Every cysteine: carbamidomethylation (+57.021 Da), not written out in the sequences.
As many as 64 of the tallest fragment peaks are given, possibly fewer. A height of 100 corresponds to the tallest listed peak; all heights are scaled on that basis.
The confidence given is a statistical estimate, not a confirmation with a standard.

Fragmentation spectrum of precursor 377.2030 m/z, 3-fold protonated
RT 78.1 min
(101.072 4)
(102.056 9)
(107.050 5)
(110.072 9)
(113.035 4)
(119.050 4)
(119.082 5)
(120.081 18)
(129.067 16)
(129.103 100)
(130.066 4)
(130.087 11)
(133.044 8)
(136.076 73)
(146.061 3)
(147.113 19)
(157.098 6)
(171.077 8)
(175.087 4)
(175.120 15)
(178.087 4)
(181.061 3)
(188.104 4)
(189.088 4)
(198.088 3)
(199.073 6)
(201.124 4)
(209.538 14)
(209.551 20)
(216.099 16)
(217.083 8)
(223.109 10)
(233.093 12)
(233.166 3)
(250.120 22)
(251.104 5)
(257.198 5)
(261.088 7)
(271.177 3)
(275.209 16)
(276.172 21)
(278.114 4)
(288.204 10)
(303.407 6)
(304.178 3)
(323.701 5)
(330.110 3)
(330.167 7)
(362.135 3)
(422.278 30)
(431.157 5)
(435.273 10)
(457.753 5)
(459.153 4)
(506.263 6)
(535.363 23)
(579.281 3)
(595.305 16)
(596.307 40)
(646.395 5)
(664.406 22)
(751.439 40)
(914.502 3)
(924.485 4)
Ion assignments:
mz,ion
147.113,y(1)
275.209,y(2)
422.278,y(3)
535.363,y(4)
664.406,y(5)
751.439,y(6)
914.502,y(7)
457.753,y(7)++
216.099,b(2)
129.103,y(1)-H2O
130.087,y(1)-NH3
257.198,y(2)-H2O
646.395,y(5)-H2O
323.701,y(5)-H2O++
506.263,y(8)-NH3++
198.088,b(2)-H2O
199.073,b(2)-NH3
362.135,b(3)-NH3
188.104,a(2)
189.088,internal SE-CO
217.083,internal SE
223.109,internal YS-CO
233.093,internal YS-H2O
250.120,internal NY-CO
251.104,internal YS
276.172,internal FK
278.114,internal NY
330.167,internal SEI
102.056,E immonium
120.081,F immonium
136.076,Y immonium
Call: TNYSEIFKK
Posterior probability: 0.99
Not ruled out: n/a
Mods: none
Theoretical neutral mass: 1128.5815 Da
Precursor mass error: +5.0 ppm
Organism: Drosophila melanogaster
Measured neutral mass: 1128.587 Da

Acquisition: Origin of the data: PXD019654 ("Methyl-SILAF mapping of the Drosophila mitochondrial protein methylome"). The sample originates from Drosophila melanogaster. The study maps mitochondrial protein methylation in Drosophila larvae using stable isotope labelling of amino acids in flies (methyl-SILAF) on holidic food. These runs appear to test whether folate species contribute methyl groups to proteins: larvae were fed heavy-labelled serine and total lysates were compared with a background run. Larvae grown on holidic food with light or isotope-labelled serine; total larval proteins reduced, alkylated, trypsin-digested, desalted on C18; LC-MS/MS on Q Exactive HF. The proteins were cleaved with trypsin. Fragmentation by HCD.